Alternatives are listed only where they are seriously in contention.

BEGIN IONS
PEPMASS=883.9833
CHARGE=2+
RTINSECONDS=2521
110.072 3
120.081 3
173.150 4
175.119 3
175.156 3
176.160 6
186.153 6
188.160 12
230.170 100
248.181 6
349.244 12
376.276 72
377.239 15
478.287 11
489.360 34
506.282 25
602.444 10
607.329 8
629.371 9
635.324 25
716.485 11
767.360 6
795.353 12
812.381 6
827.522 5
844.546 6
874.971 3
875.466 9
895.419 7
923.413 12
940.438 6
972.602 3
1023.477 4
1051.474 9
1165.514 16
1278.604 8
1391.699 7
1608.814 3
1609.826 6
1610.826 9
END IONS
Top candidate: (tmt)-FEEC(cam)QQNIIK(tmt) (confident, 99%)
Elemental formula: C72[13C]8H129N17[15N]2O23S
Theoretical neutral mass: 1765.9439 Da
Precursor mass error: +4.6 ppm
Share of listed intensity explained: 83%
Cleavages seen: 9 of 9
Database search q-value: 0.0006
Protein match: E3 SUMO-protein ligase RanBP2 (Ranbp2, Q9ERU9)
Residues: 2866-2875
Species: Mus musculus
Observed mass: 1765.952 Da
Residues whose order the peaks leave open: none
Labelled peaks:
immonium F	120.081
whole tag	230.170
a1	349.244
y1	376.276
b1	377.239
a2	478.287
y2	489.360
b2	506.282
y3	602.444
a3	607.329
b3	635.324
y4	716.485
a4	767.360
b4	795.353
y5-17	827.522
y5	844.546
p-18^2	874.971
p-17^2	875.466
a5	895.419
b5	923.413
y6	972.602
a6	1023.477
b6	1051.474
b7	1165.514
b8	1278.604

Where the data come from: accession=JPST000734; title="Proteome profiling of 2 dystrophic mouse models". The analysed material came from Mus musculus. Experimental condition: strain: C57BL/6 background; material: tibialis anterior muscle; health: mixed: healthy and Duchenne muscular dystrophy models; time: 16 weeks of age; multiplexed genotypes: wild type, mdx, mdx52 (3 mice each); fraction: IEF fraction 48. Proteins were cut into peptides with trypsin. MS instrument: Q Exactive | fragmentation: HCD.